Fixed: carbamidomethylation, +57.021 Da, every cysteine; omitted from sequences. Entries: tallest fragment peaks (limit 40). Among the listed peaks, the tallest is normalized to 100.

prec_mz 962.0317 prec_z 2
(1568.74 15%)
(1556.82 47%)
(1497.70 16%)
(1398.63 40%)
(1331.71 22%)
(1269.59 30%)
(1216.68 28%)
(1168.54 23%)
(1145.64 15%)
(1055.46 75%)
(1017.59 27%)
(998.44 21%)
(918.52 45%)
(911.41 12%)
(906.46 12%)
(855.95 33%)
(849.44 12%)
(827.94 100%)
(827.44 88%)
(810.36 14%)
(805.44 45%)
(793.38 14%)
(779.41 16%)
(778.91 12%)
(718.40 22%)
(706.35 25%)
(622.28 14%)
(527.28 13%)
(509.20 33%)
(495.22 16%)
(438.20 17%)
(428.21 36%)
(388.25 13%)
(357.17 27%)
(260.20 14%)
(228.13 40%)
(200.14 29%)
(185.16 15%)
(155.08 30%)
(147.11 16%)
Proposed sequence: IVGPPQDAQVISGTTAQLK (secure)
Formula: C84H143N23O28
Bonds covered: 13 of 18
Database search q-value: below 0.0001
Measured neutral mass: 1922.049 Da
Peaks accounted for:
(1568.74 15%) none
(1556.82 47%) y15+
(1497.70 16%) none
(1398.63 40%) none
(1331.71 22%) y13+
(1269.59 30%) none
(1216.68 28%) y12+
(1168.54 23%) none
(1145.64 15%) y11+
(1055.46 75%) none
(1017.59 27%) y10+
(998.44 21%) none
(918.52 45%) y9+
(911.41 12%) none
(906.46 12%) b9+
(855.95 33%) y17++
(849.44 12%) none
(827.94 100%) y16++ M+1
(827.44 88%) y16++
(810.36 14%) none
(805.44 45%) y8+
(793.38 14%) none
(779.41 16%) y15++ M+1
(778.91 12%) y15++
(718.40 22%) y7+
(706.35 25%) none
(622.28 14%) none
(527.28 13%) none
(509.20 33%) none
(495.22 16%) none
(438.20 17%) PPQD internal
(428.21 36%) none
(388.25 13%) y3+
(357.17 27%) none
(260.20 14%) y2+
(228.13 40%) none
(200.14 29%) none
(185.16 15%) a2+
(155.08 30%) GP internal
(147.11 16%) y1+
Likely also present: NLEAVETLGSTSTICSDK (2+, m/z 962.96): b2+ 228.13, b3+ 357.17, b4+ 428.21, y4+ 509.20, b5+ 527.28, y5+ 622.28, y7+ 810.36, y8+ 911.41, y9+ 998.44, y10+ 1055.46, y11+ 1168.54, y12+ 1269.59, y13+ 1398.63, y14+ 1497.70, y15+ 1568.74

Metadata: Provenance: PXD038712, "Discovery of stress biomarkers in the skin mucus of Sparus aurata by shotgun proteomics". This sample is of Sparus aurata origin. The sample: material: skin mucus; treatment: hypoxia. Protease: trypsin. The spectra were recorded on Q Exactive.